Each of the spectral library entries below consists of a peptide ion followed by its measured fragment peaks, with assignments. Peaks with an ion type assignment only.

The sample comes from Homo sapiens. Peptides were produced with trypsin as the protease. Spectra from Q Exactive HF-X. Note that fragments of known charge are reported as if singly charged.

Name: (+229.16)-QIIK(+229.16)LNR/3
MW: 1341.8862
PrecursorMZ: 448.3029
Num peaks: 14
112.087 15 imm(R-NH3)
158.093 26 y1-NH3
175.119 85 y1
230.171 100 tag ion
272.136 6 y2-NH3
330.235 7 a1
358.230 20 b1
471.314 10 b2
872.590 8 y5
913.666 9 a4
941.658 31 b4
985.675 10 y6
1054.737 8 b5
1342.894 92 p
Conf.: 90%

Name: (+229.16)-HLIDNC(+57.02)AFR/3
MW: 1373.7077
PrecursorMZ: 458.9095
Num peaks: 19
110.072 12 imm(H)
112.087 10 imm(R-NH3)
120.081 10 imm(F)
133.043 7 imm(C(cam))
158.093 24 y1-NH3
175.119 66 y1
230.171 38 tag ion
305.161 6 y2-NH3
322.188 10 y2
339.235 16 a1
367.230 100 b1
393.225 12 y3
452.320 5 a2
480.315 39 b2
553.256 10 y4
565.404 6 a3
667.300 14 y5
708.425 6 b4
782.327 17 y6
Conf.: 99%

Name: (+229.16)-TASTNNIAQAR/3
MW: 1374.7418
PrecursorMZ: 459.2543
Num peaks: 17
112.087 8 imm(R-NH3)
158.093 13 y1-NH3
175.119 46 y1
229.130 7 y2-NH3
230.171 100 tag ion
246.157 9 y2
331.219 14 b1
374.215 14 y3
402.256 19 b2
445.253 58 y4
471.279 7 b3-H2O
489.288 17 b3
558.335 6 y5
572.325 11 b4-H2O
590.336 7 b4
704.379 16 b5
818.423 10 b6
Conf.: 99%